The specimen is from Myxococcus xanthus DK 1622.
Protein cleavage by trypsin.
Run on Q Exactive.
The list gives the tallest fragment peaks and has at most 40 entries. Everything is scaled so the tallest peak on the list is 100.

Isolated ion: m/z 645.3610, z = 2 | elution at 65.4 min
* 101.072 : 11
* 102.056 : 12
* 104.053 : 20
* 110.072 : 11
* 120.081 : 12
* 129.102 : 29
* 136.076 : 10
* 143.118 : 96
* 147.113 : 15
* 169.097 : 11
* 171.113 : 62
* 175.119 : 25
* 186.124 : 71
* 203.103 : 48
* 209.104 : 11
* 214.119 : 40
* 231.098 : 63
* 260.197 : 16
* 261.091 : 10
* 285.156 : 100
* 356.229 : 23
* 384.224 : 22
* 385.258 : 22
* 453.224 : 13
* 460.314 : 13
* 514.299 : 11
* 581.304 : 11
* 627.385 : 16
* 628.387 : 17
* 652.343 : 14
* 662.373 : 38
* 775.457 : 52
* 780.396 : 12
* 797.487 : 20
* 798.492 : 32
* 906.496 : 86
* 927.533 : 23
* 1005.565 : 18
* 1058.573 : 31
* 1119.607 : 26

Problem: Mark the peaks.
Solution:
- y1 +K, 147.113
- y2 +L, 260.197
- y4 +TV, 460.314
- y6 +SD, 662.373
- y7 +L, 775.457
- y8 +M, 906.496
- y9 +V, 1005.565
- y10 +N, 1119.607
- b2 +AV, 171.113
- b3 +N, 285.156
- b4 +V, 384.224
- y1-H2O, 129.102
- a2, 143.118
- a4, 356.229
- int VN-CO, 186.124
- int VN, 214.119
- Imm-M, 104.053

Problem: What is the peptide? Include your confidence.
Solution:
  AVNVMLSDTVLK (99%)
Probable co-eluting peptide: TEMEGLLEPIR (2+), giving y1 175.119, b2 231.098, y3 385.258, y4 514.299, y5 627.385, y7 797.487